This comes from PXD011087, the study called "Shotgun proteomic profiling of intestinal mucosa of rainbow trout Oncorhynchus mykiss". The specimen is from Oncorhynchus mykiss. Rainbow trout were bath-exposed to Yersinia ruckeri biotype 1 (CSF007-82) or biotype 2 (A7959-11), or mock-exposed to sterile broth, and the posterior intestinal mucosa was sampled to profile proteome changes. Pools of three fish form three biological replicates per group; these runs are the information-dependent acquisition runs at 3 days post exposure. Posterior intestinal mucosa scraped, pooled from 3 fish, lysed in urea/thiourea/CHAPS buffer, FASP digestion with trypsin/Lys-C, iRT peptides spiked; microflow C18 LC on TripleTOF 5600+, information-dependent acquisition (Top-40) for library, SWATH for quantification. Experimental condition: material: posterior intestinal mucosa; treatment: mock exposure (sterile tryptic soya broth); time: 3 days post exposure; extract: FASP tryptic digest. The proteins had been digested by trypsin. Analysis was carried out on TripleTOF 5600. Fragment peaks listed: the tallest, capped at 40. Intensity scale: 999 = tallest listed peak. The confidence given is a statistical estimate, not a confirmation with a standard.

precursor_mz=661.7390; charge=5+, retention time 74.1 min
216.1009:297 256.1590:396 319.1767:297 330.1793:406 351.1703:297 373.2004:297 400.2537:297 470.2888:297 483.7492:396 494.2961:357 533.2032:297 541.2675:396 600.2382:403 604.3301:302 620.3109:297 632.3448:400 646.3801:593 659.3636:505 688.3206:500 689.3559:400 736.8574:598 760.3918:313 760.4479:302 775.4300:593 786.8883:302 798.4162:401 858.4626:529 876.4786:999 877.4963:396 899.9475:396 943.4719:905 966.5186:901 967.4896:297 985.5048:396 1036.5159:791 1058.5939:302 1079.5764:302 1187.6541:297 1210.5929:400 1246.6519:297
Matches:
- KAVFTVETISAGMGEVLVYVEDPAGHKEEAK, probability 90%
Calculated monoisotopic mass: 3303.6697 Da; Explained intensity: 43%; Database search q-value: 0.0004; Order not shown by the fragments: K1-V6, I9-M13, G14-V18, Y19-V20, P23-A24, G25-H26, K27-K31
Peak identities:
216.1009 297 ?
256.1590 396 ?
319.1767 297 ?
330.1793 406 ?
351.1703 297 ?
373.2004 297 ?
400.2537 297 ?
470.2888 297 ?
483.7492 396 y9++
494.2961 357 ?
533.2032 297 ?
541.2675 396 y10++
600.2382 403 ?
604.3301 302 y5
620.3109 297 int. PAGHKE
632.3448 400 ?
646.3801 593 b6
659.3636 505 ?
688.3206 500 ?
689.3559 400 ?
736.8574 598 y13++
760.3918 313 ?
760.4479 302 ?
775.4300 593 b7
786.8883 302 ?
798.4162 401 y7
858.4626 529 b8-H2O
876.4786 999 b8
877.4963 396 ?
899.9475 396 ?
943.4719 905 ?
966.5186 901 y9
967.4896 297 ?
985.5048 396 y18++
1036.5159 791 ?
1058.5939 302 b10-H2O
1079.5764 302 ?
1187.6541 297 b12-NH3
1210.5929 400 y11
1246.6519 297 ?